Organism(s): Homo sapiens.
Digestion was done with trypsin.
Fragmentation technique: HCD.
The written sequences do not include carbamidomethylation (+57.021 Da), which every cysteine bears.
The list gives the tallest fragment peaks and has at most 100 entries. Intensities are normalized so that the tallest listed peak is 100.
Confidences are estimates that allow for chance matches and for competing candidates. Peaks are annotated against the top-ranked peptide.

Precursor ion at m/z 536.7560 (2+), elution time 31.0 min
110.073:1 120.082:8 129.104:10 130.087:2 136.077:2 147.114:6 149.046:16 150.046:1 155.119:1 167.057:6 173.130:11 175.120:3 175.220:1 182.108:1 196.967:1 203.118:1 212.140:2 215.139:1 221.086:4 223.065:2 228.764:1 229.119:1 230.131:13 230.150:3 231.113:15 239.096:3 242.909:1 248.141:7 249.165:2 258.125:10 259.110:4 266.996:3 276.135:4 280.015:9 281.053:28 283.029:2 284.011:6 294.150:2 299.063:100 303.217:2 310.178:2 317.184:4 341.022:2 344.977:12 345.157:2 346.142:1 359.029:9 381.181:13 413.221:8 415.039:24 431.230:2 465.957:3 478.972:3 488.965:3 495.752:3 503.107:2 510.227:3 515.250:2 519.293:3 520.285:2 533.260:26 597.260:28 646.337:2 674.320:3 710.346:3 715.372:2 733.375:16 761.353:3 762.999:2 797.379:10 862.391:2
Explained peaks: 120.082: immonium F, 129.104: y_1-H2O, 130.087: y_1-NH3, 147.114: y_1, 230.150: y_2-CH4SO, 248.141: a_2, 258.125: b_2-H2O, 259.110: b_2-NH3, 276.135: b_2, 294.150: y_2, 317.184: y_3-CH4SO, 345.157: b_3-H2O, 346.142: b_3-NH3, 381.181: y_3, 510.227: y_4, 533.260: y_5-CH4SO, 597.260: y_5, 674.320: b_6-H2O, 710.346: y_6, 733.375: y_7-CH4SO, 761.353: b_7-H2O, 797.379: y_7
Peptide: QFSISESM[Oxidation]K
Reliability: 0.99
Modifications: oxidation on M8
Precursor error: +6.3 ppm
Share of listed intensity explained: 33%
Backbone bonds with an ion: 7 of 8
Organism: Homo sapiens
Observed mass: 1071.497 Da
Residues the ladder does not order: Q1-F2